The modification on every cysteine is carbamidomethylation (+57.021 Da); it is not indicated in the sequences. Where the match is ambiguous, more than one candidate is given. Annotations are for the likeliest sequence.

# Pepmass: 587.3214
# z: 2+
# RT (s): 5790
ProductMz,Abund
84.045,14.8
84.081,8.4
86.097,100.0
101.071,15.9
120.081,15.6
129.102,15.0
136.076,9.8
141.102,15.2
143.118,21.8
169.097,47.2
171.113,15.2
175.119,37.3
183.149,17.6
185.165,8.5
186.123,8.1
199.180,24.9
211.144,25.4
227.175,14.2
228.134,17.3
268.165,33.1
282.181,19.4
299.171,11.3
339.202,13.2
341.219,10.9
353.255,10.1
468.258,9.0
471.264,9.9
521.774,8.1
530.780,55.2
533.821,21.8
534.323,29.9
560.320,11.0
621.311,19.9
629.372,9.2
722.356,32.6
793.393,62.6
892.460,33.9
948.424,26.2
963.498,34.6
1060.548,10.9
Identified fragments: y1 +R (175.119); y5 (621.311); y6 +T (722.356); y7 +A (793.393); y8 +V (892.460); y9 +A (963.498); y10 +P (1060.548); y10 2+ (530.780); b2 +IP (211.144); b3 +A (282.181); y10-H2O 2+ (521.774); a2 (183.149); int PA-CO (141.102); int AV-CO (143.118); int PA (169.097); int AV (171.113); int PAV (268.165); int PAVA (339.202); imm. Q-NH3 (84.045); imm. L/I (86.097); imm. Q (101.071); imm. F (120.081)
Top hit: IPAVATGNQFR
Confidence: confident
Alternative assignments: none found
PTMs: none | Chemical formula: C52H84N16O15 | Calculated mass: 1172.6302 Da | Explained intensity: 72% | Backbone bonds with an ion: 7 of 10 | Measured neutral mass: 1172.628 Da | Cleavage: one end was not made by the enzyme | Order taken from the database: G7-F10

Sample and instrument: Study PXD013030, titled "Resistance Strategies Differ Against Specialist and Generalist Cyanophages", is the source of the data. Recorded for this sample: organism: Synechococcus; treatment: cyanophage infection. The peptides come from proteins digested with trypsin. Recorded with HCD fragmentation (instrument: Q Exactive).